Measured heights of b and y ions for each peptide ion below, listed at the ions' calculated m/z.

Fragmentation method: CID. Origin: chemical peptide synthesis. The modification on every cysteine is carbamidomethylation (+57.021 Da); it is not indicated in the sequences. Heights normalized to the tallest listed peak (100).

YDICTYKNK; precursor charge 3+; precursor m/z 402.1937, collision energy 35
147.113 (3) [y1]
261.156 (1) [y2]
279.098 (12) [b2]
327.184 (2) [y5^2+]
389.251 (2) [y3]
392.182 (1) [b3]
407.200 (4) [y6^2+]
463.742 (60) [y7^2+]
521.255 (100) [y8^2+]
552.314 (1) [y4]
653.260 (3) [b5]

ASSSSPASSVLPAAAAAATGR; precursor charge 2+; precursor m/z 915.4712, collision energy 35
333.188 (2) [y3]
404.225 (3) [y4]
420.173 (2) [b5]
475.262 (5) [y5]
485.277 (1) [y11^2+]
517.225 (3) [b6]
546.299 (7) [y6]
588.262 (3) [b7]
617.337 (8) [y7]
621.844 (2) [y14^2+]
657.362 (5) [y15^2+]
675.294 (5) [b8]
688.374 (11) [y8]
705.889 (40) [y16^2+]
759.411 (2) [y9]
762.326 (3) [b9]
792.921 (3) [y18^2+]
836.437 (8) [y19^2+]
856.464 (100) [y10]
861.395 (11) [b10]
879.953 (11) [y20^2+]
969.548 (49) [y11]
974.479 (18) [b11]
1068.616 (17) [y12]
1071.532 (2) [b12]
1142.569 (3) [b13]
1155.648 (16) [y13]
1213.606 (5) [b14]
1242.680 (11) [y14]
1284.643 (3) [b15]
1313.717 (3) [y15]
1355.680 (3) [b16]
1410.770 (20) [y16]
1426.717 (2) [b17]
1497.802 (4) [y17]

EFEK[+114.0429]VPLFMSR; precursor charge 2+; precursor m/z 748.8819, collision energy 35
262.151 (18) [y2]
277.118 (4) [b2]
327.176 (3) [y5^2+]
374.187 (5) [b5^2+]
375.702 (9) [y6^2+]
393.191 (37) [y3]
406.161 (5) [b3]
422.714 (2) [b6^2+]
425.236 (4) [y7^2+]
479.256 (2) [b7^2+]
540.260 (39) [y4]
546.305 (25) [y8^2+]
552.790 (5) [b8^2+]
610.826 (29) [y9^2+]
618.310 (26) [b9^2+]
648.299 (18) [b4]
653.344 (16) [y5]
661.826 (11) [b10^2+]
684.361 (56) [y10^2+]
750.397 (4) [y6]
844.420 (12) [b6]
849.465 (100) [y7]
957.504 (14) [b7]
1091.603 (19) [y8]
1104.572 (16) [b8]
1220.646 (5) [y9]
1235.613 (14) [b9]
1322.645 (4) [b10]
1367.714 (4) [y10]

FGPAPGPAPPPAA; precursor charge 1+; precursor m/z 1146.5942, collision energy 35
355.198 (4) [y4]
452.250 (37) [y5]
470.240 (5) [b5]
523.287 (1) [y6]
527.261 (2) [b6]
620.340 (3) [y7]
624.314 (2) [b7]
677.362 (16) [y8]
695.351 (55) [b8]
774.414 (100) [y9]
792.404 (12) [b9]
845.452 (2) [y10]
889.457 (5) [b10]
942.504 (24) [y11]
986.509 (7) [b11]
999.526 (2) [y12]
1057.547 (38) [b12]

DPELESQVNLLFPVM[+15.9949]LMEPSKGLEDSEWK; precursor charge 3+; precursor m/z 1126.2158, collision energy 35
342.130 (8) [b3]
455.214 (11) [b4]
549.267 (11) [y4]
584.256 (25) [b5]
638.314 (5) [y11^2+]
664.294 (5) [y5]
671.288 (13) [b6]
768.356 (3) [y13^2+]
793.336 (3) [y6]
799.347 (22) [b7]
824.898 (3) [y14^2+]
898.415 (43) [b8]
906.420 (2) [y7]
947.950 (2) [y16^2+]
963.442 (6) [y8]
996.476 (89) [y17^2+]
1012.458 (13) [b9]
1070.010 (100) [y18^2+]
1091.537 (8) [y9]
1178.569 (2) [y10]
1183.095 (27) [y20^2+]
1207.603 (5) [b21^2+]
1236.114 (2) [b22^2+]
1238.626 (22) [b11]
1240.116 (52) [y21^2+]
1275.622 (10) [y11]
1289.650 (89) [y22^2+]
1292.656 (6) [b23^2+]
1353.680 (49) [y23^2+]
1357.177 (8) [b24^2+]
1385.695 (14) [b12]
1397.196 (97) [y24^2+]
1404.664 (5) [y12]
1414.690 (3) [b25^2+]
1458.206 (2) [b26^2+]
1461.717 (78) [y25^2+]
1482.747 (2) [b13]
1518.259 (6) [y26^2+]
1522.728 (3) [b27^2+]
1581.816 (3) [b14]
1582.780 (5) [y27^2+]
1615.767 (3) [b28^2+]
1991.945 (3) [y17]

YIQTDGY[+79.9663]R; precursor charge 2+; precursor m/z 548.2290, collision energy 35
175.119 (8) [y1]
277.155 (54) [b2]
295.602 (3) [y4^2+]
346.126 (1) [y5^2+]
405.213 (40) [b3]
410.155 (50) [y6^2+]
418.149 (6) [y2]
466.697 (6) [y7^2+]
475.170 (40) [y3]
506.261 (23) [b4]
590.197 (33) [y4]
621.288 (19) [b5]
678.309 (3) [b6]
691.245 (100) [y5]
819.303 (59) [y6]
921.339 (8) [b7]
932.387 (4) [y7]

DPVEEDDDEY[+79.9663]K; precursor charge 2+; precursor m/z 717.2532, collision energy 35
213.087 (3) [b2]
312.155 (32) [b3]
375.123 (2) [y5^2+]
390.142 (28) [y2]
432.637 (2) [y6^2+]
441.198 (39) [b4]
519.185 (12) [y3]
561.679 (3) [y8^2+]
570.241 (39) [b5]
611.213 (33) [y9^2+]
634.212 (18) [y4]
659.740 (39) [y10^2+]
685.268 (38) [b6]
749.239 (21) [y5]
800.294 (12) [b7]
864.266 (66) [y6]
915.321 (8) [b8]
993.308 (75) [y7]
1044.364 (19) [b9]
1122.351 (100) [y8]
1221.419 (21) [y9]
1287.394 (9) [b10]

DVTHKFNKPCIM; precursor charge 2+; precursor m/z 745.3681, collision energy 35
423.173 (2) [y3]
453.209 (10) [b4]
519.267 (3) [y8^2+]
520.226 (34) [y4]
534.285 (1) [b9^2+]
581.304 (21) [b5]
587.797 (22) [y9^2+]
614.301 (15) [b10^2+]
638.320 (26) [y10^2+]
648.321 (15) [y5]
670.843 (100) [b11^2+]
687.855 (25) [y11^2+]
728.373 (16) [b6]
762.364 (10) [y6]
842.416 (15) [b7]
909.432 (38) [y7]
970.510 (39) [b8]
1037.527 (24) [y8]
1067.563 (2) [b9]
1174.586 (4) [y9]
1275.634 (2) [y10]

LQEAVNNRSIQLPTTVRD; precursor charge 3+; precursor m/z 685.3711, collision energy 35
242.150 (6) [b2]
290.146 (1) [y2]
344.685 (6) [y6^2+]
371.193 (3) [b3]
389.214 (2) [y3]
401.227 (1) [y7^2+]
442.230 (3) [b4]
465.256 (2) [y8^2+]
490.262 (2) [y4]
506.762 (2) [b9^2+]
521.798 (2) [y9^2+]
541.298 (4) [b5]
563.304 (6) [b10^2+]
591.310 (3) [y5]
627.333 (25) [b11^2+]
643.365 (3) [y11^2+]
655.341 (3) [b6]
688.362 (2) [y6]
700.386 (3) [y12^2+]
732.402 (2) [b13^2+]
757.408 (23) [y13^2+]
769.384 (1) [b7]
782.926 (2) [b14^2+]
801.446 (10) [y7]
806.942 (19) [y14^2+]
833.450 (2) [b15^2+]
842.460 (24) [y15^2+]
882.984 (5) [b16^2+]
906.982 (100) [y16^2+]
925.485 (2) [b8]
929.505 (11) [y8]
971.011 (2) [y17^2+]
1012.517 (2) [b9]
1125.601 (3) [b10]
1366.744 (2) [b12]

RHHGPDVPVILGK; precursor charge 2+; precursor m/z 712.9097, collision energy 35
204.134 (3) [y2]
294.167 (13) [b2]
313.715 (9) [y6^2+]
317.218 (27) [y3]
350.667 (6) [b6^2+]
363.250 (1) [y7^2+]
400.202 (13) [b7^2+]
420.763 (3) [y8^2+]
430.302 (22) [y4]
431.226 (19) [b3]
448.728 (16) [b8^2+]
469.289 (3) [y9^2+]
488.248 (13) [b4]
497.800 (3) [y10^2+]
498.262 (70) [b9^2+]
529.371 (7) [y5]
554.804 (96) [b10^2+]
566.330 (21) [y11^2+]
585.300 (7) [b5]
611.346 (54) [b11^2+]
626.424 (58) [y6]
634.859 (10) [y12^2+]
639.857 (25) [b12^2+]
700.327 (100) [b6]
725.492 (51) [y7]
799.396 (69) [b7]
840.519 (3) [y8]
896.449 (4) [b8]
937.572 (4) [y9]
994.593 (18) [y10]
995.517 (39) [b9]
1108.601 (57) [b10]
1131.652 (22) [y11]
1221.685 (31) [b11]
1268.711 (10) [y12]
1278.707 (7) [b12]

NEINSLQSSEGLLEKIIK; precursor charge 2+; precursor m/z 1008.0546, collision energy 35
357.177 (16) [b3]
373.281 (9) [y3]
471.220 (5) [b4]
501.376 (21) [y4]
521.829 (4) [y9^2+]
558.252 (11) [b5]
565.345 (1) [y10^2+]
630.419 (17) [y5]
671.336 (11) [b6]
672.890 (2) [y12^2+]
729.432 (6) [y13^2+]
743.503 (28) [y6]
772.948 (15) [y14^2+]
799.394 (10) [b7]
821.918 (15) [b15^2+]
829.970 (53) [y15^2+]
856.587 (8) [y7]
878.460 (20) [b16^2+]
886.427 (86) [b8]
913.608 (57) [y8]
935.002 (8) [b17^2+]
951.033 (12) [y17^2+]
973.458 (7) [b9]
1042.651 (19) [y9]
1102.501 (5) [b10]
1129.683 (46) [y10]
1159.523 (6) [b11]
1216.715 (100) [y11]
1272.607 (11) [b12]
1344.773 (63) [y12]
1385.691 (8) [b13]
1457.857 (28) [y13]
1514.733 (13) [b14]
1544.889 (26) [y14]
1642.828 (8) [b15]
1658.932 (26) [y15]
1755.912 (17) [b16]
1772.016 (3) [y16]
1868.996 (7) [b17]

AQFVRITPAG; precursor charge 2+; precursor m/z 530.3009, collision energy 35
200.103 (8) [b2]
244.129 (45) [y3]
345.177 (8) [y4]
347.171 (5) [b3]
408.740 (5) [b7^2+]
430.753 (2) [y8^2+]
446.240 (3) [b4]
457.266 (7) [b8^2+]
458.261 (6) [y5]
492.785 (42) [b9^2+]
494.782 (2) [y9^2+]
602.341 (4) [b5]
614.362 (8) [y6]
713.430 (11) [y7]
715.425 (12) [b6]
816.473 (100) [b7]
860.499 (33) [y8]

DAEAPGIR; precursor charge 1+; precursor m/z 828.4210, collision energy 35
442.277 (10) [y4]
513.314 (79) [y5]
642.357 (2) [y6]
654.309 (2) [b7]
713.394 (100) [y7]

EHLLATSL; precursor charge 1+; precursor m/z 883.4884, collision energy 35
267.109 (6) [b2]
320.182 (2) [y3]
380.193 (44) [b3]
493.277 (31) [b4]
504.303 (7) [y5]
564.314 (86) [b5]
617.387 (15) [y6]
665.362 (100) [b6]
752.394 (65) [b7]
754.446 (4) [y7]